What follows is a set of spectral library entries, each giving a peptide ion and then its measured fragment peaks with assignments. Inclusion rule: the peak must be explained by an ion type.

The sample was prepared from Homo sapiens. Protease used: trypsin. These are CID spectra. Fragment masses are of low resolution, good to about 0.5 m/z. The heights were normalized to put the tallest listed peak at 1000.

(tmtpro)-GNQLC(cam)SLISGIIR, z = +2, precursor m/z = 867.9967
528.3 99 y5-NH3+
545.3 161 y5+
604.4 159 b3+
717.4 139 b4+
841.6 1000 y8-NH3+
859.0 228 precursor-H2O++
1018.6 177 y9+
1059.6 99 b7-H2O+
1077.7 233 b7+
1131.7 129 y10+
1190.7 208 b8+
1373.8 99 y12+
1561.0 133 b12+
Estimated probability: 0.99

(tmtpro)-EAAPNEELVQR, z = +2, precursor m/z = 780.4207
434.3 454 b1+
505.3 490 b2+
515.4 285 y4+
576.3 783 b3+
644.3 189 y5+
771.4 599 precursor-H2O++
916.5 231 b6+
984.5 1000 y8+
985.6 232 y8+ isotope
1045.5 416 b7+
1055.6 488 y9+
1126.7 744 y10+
1127.6 239 y10+ isotope
1257.7 189 b9+
1385.8 191 b10+
Estimated probability: 0.99

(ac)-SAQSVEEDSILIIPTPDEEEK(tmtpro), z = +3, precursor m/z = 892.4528
398.2 77 b4-H2O+
451.3 142 y1+
497.3 144 b5-H2O+
515.2 64 b5+
525.9 255 y6++
580.4 122 y2+
581.4 38 y2+ isotope
624.9 885 y8++
644.3 40 b6+
657.9 34 b12++
681.4 1000 y9++
709.4 123 y3+
738.2 200 y10++
794.5 189 y11++
838.5 46 y4+
984.0 33 b18++
1016.5 46 y15++
1050.6 93 y6+
1051.6 39 y6+ isotope
1070.5 149 b10-H2O+
1072.0 39 y16-H2O++
1081.1 187 y16++
1088.5 52 b10+
1174.1 57 y18++
1201.6 149 b11+
1202.6 59 b11+ isotope
1230.6 36 y8-H2O+
1248.7 513 y8+
1249.7 164 y8+ isotope
1296.8 33 b12-H2O+
1314.7 521 b12+
1315.7 259 b12+ isotope
1361.7 70 y9+
1427.7 389 b13+
1428.8 158 b13+ isotope
Estimated probability: 0.99